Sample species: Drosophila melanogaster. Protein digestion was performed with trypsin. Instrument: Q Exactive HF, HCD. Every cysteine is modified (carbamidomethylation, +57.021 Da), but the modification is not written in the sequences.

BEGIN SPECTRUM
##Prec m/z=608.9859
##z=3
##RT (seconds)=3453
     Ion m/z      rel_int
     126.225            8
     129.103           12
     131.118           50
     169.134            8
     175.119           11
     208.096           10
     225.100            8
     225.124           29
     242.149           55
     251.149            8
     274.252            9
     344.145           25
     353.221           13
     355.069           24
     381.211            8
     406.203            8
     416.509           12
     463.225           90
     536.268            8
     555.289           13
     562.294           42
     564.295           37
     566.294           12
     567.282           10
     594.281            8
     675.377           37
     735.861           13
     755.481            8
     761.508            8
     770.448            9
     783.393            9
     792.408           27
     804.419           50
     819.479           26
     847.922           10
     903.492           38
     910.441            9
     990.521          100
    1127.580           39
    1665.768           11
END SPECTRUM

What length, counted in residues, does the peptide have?
Residue count: 17.

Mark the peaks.
175.12 = y1 +R, 406.20 = y4 +GSS, 463.23 = y5 +G, 562.29 = y6 +V, 675.38 = y7 +I, 804.42 = y8 +E, 903.49 = y9 +V, 990.52 = y10 +S, 1127.58 = y11 +H, 564.30 = y11^2, 735.86 = y14^2 +DDI, 792.41 = y15^2 +L, 242.15 = b2 +LQ, 555.29 = y11-H2O^2, 783.39 = y15-H2O^2, 847.92 = y16-NH3^2, 225.12 = b2-NH3, 567.28 = b5-H2O, 225.10 = HS internal, 251.15 = IH internal, 344.15 = LDD internal

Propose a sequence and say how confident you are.
LQLDDIHSVEIVGGSSR (99%)

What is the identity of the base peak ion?
The ion observed at m/z 990.521 is y10. It represents the last 10 residues (SVEIVGGSSR), charge 1+.

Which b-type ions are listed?
b2.